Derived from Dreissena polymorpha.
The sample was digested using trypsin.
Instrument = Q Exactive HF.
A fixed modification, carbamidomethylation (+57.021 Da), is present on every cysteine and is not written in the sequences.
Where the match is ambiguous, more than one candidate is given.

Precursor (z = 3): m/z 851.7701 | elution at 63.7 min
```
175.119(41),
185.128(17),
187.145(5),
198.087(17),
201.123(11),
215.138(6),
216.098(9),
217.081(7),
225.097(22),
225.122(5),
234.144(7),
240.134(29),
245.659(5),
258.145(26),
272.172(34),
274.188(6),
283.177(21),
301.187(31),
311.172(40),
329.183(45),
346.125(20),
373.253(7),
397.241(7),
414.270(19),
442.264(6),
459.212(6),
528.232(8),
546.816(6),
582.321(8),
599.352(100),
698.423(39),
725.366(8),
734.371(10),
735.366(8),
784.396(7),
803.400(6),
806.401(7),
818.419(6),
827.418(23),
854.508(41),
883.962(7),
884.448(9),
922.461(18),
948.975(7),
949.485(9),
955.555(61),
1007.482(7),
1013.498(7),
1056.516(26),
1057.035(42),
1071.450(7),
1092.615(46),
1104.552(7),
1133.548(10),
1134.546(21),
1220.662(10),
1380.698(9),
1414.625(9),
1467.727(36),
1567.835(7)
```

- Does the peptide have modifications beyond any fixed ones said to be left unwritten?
  None to report.

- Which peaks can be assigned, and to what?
  y1+ at 175.119, internal AI at 185.128, internal GSA-H2O at 198.087, internal IS at 201.123, internal GSA at 216.098, internal SE at 217.081, b3-H2O+ at 240.134, b3+ at 258.145, y2+ at 274.188, a4+ at 301.187, b4-H2O+ at 311.172, b4+ at 329.183, internal SEE at 346.125, y3+ at 373.253, a5+ at 414.270, b5+ at 442.264, y10++ at 546.816, y5-NH3+ at 582.321, y5+ at 599.352, y6+ at 698.423, y13-H2O++ at 725.366, y13++ at 734.371, y15-H2O++ at 818.419, y15++ at 827.418, y8+ at 854.508, y16++ at 883.962, y9+ at 955.555, y19++ at 1056.516, y10+ at 1092.615, y20-NH3++ at 1104.552, y11+ at 1220.662, y12+ at 1380.698, y13+ at 1467.727

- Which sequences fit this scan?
  IGSAISEELSVSCQHTGVVPEVVR
Estimated probability: 99%
Could also be: nothing close

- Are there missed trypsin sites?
  No missed sites.

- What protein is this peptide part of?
  Nucleolar protein 56 (DPMN_168281, A0A9D4IVS5), residues 103 to 126 (not unique: other genes encoding it, 1).